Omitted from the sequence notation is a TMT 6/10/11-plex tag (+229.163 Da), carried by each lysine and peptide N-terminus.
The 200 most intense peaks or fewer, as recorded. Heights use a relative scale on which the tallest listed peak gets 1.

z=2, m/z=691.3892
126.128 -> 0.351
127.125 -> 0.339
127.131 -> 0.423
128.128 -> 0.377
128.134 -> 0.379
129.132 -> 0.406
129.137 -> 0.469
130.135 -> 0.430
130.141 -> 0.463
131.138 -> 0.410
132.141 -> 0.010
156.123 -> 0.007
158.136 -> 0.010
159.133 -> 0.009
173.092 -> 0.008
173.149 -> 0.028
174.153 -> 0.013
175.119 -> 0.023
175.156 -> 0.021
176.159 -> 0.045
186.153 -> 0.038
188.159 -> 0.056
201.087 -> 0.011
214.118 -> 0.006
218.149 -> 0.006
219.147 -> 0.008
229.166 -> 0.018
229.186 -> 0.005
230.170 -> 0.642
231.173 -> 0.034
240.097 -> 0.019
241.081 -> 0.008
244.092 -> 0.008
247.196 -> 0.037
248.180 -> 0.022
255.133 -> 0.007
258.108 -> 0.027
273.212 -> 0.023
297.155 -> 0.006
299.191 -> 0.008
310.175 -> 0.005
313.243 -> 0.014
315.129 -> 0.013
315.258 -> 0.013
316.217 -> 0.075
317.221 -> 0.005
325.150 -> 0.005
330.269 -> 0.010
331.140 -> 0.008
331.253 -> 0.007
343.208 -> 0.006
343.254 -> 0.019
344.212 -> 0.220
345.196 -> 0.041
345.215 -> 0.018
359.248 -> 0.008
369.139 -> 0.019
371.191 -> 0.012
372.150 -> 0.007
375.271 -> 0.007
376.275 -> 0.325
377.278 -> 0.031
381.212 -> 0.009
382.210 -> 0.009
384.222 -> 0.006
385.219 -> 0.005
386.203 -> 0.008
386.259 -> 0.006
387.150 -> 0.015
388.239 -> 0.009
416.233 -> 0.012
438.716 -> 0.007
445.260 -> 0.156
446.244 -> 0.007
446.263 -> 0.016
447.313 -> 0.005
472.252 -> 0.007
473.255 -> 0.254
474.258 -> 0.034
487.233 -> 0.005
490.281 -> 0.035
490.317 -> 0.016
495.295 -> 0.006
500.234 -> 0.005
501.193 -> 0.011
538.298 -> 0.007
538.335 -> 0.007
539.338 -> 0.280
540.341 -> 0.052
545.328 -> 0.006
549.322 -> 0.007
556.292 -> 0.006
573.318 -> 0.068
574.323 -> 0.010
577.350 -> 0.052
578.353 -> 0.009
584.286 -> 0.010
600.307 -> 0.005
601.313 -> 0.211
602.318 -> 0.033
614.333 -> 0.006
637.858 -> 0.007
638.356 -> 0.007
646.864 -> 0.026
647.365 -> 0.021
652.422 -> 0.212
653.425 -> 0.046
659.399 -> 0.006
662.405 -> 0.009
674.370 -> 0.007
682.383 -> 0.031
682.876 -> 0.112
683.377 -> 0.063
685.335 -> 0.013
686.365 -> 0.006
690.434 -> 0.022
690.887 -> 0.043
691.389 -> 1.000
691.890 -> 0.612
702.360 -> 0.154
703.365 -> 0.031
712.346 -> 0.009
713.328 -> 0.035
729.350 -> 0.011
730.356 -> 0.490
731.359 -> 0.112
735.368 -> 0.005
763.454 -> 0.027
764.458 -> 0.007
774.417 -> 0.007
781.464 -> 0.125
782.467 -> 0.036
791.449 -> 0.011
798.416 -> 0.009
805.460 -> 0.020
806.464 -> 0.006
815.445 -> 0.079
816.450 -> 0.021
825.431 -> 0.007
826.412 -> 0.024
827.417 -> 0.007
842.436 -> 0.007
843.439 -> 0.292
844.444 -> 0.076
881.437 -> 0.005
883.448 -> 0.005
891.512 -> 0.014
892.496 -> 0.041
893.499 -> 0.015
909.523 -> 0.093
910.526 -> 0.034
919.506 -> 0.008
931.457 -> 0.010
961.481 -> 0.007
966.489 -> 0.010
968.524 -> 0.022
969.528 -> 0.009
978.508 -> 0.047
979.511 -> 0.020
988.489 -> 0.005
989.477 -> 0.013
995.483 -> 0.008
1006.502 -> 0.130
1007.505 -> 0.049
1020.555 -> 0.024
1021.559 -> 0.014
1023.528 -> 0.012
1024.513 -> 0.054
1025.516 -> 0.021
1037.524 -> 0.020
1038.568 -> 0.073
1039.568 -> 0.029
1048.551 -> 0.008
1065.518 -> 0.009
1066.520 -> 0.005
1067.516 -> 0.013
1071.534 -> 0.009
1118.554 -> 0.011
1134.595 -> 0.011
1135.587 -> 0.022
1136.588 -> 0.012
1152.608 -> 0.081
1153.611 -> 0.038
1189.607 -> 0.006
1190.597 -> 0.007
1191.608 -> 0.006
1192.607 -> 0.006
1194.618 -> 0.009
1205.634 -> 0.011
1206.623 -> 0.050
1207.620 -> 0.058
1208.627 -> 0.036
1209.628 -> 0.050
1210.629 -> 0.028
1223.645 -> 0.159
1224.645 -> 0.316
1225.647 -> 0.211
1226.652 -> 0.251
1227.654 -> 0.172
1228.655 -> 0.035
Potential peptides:
1. NEQELYK | 99%
Monoisotopic mass: 1380.7655 Da; Precursor mass error: -1.2 ppm; Matched intensity: 79%; Bond coverage: 6 of 6; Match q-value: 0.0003; Protein match: Myosin heavy chain 95F (jar, Q01989); Protein's organism: Drosophila melanogaster; Residues whose order the peaks leave open: none
Ion assignments: y1 376.275, y2 539.338, y3 652.422, y4 781.464, y5 909.523, y6 1038.568, b1 344.212, b2 473.255, b3 601.313, b4 730.356, b5 843.439, b6 1006.502, y1-NH3 359.248, y4-H2O 763.454, y5-H2O 891.512, y5-NH3 892.496, y6-H2O 1020.555, b3-NH3 584.286, b4-H2O 712.346, b4-NH3 713.328, b5-H2O 825.431, b5-NH3 826.412, b6-H2O 988.489, b6-NH3 989.477, a1 316.217, a2 445.260, a3 573.318, a4 702.360, a5 815.445, a6 978.508, p-H2O++ 682.383, p-NH3++ 682.876, p++ 691.389, int(EQ-H2O) 240.097, int(EQ) 258.108, int(EQE-H2O) 369.139, int(QEL) 371.191, int(EQE) 387.150, int(EQEL) 500.234, intact tag 230.170, reporter 126.128, reporter 127.125, reporter 127.131, reporter 128.128, reporter 128.134, reporter 129.132, reporter 129.137, reporter 130.135, reporter 130.141, reporter 131.138, reporter isotope 132.141, intact tag isotope 231.173, a1 isotope 317.221, b1 isotope 345.215, y1 isotope 377.278, a2 isotope 446.263, b2 isotope 474.258, y2 isotope 540.341, a3 isotope 574.323, b3 isotope 602.318, y3 isotope 653.425, p-NH3++ isotope 683.377, p++ isotope 691.890, a4 isotope 703.365, b4 isotope 731.359, y4-H2O isotope 764.458, y4 isotope 782.467, a5 isotope 816.450, b5-NH3 isotope 827.417, b5 isotope 844.444, y5-NH3 isotope 893.499, y5 isotope 910.526, a6 isotope 979.511, b6 isotope 1007.505, y6-H2O isotope 1021.559, y6 isotope 1039.568

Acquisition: Sample organism: Drosophila melanogaster. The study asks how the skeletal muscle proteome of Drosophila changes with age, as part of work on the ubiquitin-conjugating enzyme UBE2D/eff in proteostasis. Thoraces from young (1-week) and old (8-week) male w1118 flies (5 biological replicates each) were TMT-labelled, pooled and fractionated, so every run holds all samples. Recorded for this sample: run type: fraction series; strain: w1118; material: thorax (skeletal muscle), male; mixed conditions: age 1 week and 8 weeks; fraction: 4. Proteins were digested with trypsin. Note that the data were acquired on Orbitrap Fusion with HCD fragmentation.